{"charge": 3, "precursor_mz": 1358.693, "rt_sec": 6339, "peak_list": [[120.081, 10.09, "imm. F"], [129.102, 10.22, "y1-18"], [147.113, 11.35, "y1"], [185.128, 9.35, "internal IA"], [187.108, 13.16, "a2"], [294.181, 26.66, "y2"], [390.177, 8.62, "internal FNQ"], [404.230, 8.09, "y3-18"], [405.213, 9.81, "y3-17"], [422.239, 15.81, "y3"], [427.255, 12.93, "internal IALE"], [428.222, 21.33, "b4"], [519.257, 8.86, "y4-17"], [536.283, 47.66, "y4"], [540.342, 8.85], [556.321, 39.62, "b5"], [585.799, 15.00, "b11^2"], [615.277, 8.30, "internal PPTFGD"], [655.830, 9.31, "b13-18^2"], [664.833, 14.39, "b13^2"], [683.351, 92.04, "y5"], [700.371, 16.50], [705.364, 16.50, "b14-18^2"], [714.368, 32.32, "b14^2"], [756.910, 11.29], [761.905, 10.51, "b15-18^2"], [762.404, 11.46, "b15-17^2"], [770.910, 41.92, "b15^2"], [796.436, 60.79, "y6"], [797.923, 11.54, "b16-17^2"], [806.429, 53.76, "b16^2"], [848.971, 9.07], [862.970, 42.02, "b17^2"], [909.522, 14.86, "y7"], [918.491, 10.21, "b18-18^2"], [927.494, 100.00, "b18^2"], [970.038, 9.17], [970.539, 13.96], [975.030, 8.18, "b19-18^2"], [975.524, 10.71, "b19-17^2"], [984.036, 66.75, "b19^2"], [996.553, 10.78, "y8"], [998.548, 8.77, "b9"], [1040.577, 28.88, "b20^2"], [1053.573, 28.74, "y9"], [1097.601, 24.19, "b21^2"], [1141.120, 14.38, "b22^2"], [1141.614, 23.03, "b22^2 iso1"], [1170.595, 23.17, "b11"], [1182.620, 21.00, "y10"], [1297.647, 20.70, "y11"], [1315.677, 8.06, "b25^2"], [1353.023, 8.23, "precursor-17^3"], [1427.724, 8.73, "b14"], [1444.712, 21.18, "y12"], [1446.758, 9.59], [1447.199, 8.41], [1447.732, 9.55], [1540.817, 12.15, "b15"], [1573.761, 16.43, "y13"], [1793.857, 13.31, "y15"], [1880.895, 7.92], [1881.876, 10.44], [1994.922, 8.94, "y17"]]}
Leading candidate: DVGRKPPTFGDASVIALELLNSGYEFDEGSIIFNQFK (near certain)
Mods: none | Formula: C186H281N45O58 | Intensity explained: 91% | Source protein: ATP synthase F(1) complex subunit gamma, mitochondrial (Atp5f1c, Q91VR2) | Location: 155-191 | Protein's organism: Mus musculus | Order taken from the database: D1-R4, P6-F9, G10-D11, A12-S13, G23-Y24

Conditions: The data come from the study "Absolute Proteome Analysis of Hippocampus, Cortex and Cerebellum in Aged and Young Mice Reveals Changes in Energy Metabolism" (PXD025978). Organism of origin: Mus musculus. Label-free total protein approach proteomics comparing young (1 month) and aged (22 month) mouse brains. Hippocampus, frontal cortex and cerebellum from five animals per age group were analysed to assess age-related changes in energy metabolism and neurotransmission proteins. Experimental condition: strain: C57BL/10J; extract: SDS lysate, MED FASP LysC and trypsin digest. Digestion enzyme: trypsin. The peptide ions were fragmented by HCD; the mass spectrometer was Q Exactive HF.